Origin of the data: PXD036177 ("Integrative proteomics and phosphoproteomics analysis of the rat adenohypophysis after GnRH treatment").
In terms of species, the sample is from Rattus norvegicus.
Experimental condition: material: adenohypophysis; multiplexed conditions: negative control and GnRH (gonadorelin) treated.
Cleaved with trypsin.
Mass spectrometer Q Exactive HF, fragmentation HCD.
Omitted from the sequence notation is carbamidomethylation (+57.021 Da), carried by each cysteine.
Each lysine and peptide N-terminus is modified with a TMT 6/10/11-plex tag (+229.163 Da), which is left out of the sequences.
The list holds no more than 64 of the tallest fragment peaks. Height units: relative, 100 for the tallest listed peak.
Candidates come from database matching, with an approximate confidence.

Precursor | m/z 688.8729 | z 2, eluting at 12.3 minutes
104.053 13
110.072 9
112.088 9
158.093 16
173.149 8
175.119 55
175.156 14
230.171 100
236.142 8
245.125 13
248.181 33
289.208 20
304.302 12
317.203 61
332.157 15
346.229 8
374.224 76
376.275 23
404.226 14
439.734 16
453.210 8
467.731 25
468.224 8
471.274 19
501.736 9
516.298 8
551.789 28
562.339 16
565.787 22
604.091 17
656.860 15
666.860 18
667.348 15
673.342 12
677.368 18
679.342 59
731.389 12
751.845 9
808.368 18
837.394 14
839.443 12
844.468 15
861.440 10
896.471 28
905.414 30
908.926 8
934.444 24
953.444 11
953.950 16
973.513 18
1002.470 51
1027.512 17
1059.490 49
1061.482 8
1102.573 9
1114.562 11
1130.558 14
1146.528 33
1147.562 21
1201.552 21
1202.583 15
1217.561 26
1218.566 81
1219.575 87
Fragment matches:
- 175.119: y1
- 404.226: y3
- 861.440: y8
- 516.298: b3
- 731.389: b6
- 844.468: b7
- 973.513: b8
- 158.093: y1-NH3
- 112.088: imm R-NH3
- 230.171: intact tag
Suggested sequence: GTQTGGIEQTR, probability 90%
Mods: only the fixed ones
Monoisotopic mass: 1375.7258 Da
Error: +3.9 ppm
Share of listed intensity explained: 17%
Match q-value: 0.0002
From protein: Spen family transcriptional repressor (Spen, F1M816)
Organism: Rattus norvegicus